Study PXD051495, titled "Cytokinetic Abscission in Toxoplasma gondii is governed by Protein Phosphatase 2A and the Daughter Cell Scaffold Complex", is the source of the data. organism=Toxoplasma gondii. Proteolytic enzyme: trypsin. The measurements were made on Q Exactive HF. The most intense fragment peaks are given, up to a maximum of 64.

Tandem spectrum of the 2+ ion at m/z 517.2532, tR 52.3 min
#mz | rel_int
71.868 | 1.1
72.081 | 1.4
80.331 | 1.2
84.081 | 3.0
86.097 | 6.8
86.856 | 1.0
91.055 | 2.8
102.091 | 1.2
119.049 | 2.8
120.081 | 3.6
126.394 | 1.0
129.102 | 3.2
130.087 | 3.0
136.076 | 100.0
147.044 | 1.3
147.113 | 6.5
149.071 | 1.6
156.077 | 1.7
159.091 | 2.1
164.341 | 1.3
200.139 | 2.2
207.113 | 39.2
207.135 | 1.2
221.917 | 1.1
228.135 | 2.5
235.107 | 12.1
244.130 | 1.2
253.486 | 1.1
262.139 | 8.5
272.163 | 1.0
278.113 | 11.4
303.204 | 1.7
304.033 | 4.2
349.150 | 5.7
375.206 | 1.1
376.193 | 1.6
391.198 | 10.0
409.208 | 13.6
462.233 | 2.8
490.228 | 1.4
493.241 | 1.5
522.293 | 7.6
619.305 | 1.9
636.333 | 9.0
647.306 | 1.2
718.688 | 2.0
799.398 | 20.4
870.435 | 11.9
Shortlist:
  YAYNLFDK 0.99
Modifications: none | Mass error: +0.2 ppm | Intensity explained: 88% | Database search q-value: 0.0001 | Protein match: Dense granule protein GRA12 (GRA12, S8GHD8) | Protein positions: 186-193 | Taxon: Toxoplasma gondii | Order not fixed by the main ion series: none
Fragment assignments: immonium Y 136.076, a2 207.113, y6 799.398, y3 409.208, b2 235.107, y7 870.435, int. YN 278.113, y3-H2O 391.198, y5 636.333, y2 262.139, y4 522.293, immonium L/I 86.097, y1 147.113, int. AYN 349.150, immonium F 120.081, y1-H2O 129.102, y1-NH3 130.087, immonium K-NH3 84.081, int. AYNL 462.233, int. NL 228.135, int. NL-CO 200.139, y5-NH3 619.305, int. NLFD 490.228, y2-H2O 244.130